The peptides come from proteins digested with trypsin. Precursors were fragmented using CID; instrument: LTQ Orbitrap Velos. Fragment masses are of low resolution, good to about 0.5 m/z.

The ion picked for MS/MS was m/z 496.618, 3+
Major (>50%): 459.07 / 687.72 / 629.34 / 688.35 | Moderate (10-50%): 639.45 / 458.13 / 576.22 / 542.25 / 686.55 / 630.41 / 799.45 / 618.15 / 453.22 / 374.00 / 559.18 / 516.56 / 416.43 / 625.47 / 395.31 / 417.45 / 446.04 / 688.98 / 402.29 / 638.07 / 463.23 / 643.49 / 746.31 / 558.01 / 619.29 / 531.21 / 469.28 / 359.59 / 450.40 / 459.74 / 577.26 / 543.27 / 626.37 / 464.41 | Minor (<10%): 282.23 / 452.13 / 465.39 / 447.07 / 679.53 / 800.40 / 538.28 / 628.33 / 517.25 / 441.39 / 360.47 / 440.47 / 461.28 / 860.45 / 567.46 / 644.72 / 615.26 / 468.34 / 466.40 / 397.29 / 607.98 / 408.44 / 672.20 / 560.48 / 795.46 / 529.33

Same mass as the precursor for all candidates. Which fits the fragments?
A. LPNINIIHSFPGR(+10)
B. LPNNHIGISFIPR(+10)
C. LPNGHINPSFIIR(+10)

Pick B, LPNNHIGISFIPR(+10). The matched b and y ions number 4 for A, 11 for B and 6 for C.

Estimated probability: 0.99
Explained peaks:
* 282.23 = y2
* 395.31 = y3
* 459.07 = y12+++
* 542.25 = y4
* 543.27 = y4 isotope
* 559.18 = b5-NH3
* 576.22 = b5
* 577.26 = b5 isotope
* 629.34 = y5
* 639.45 = y11++
* 687.72 = y12++
* 746.31 = b7
* 799.45 = y7
* 800.40 = y7 isotope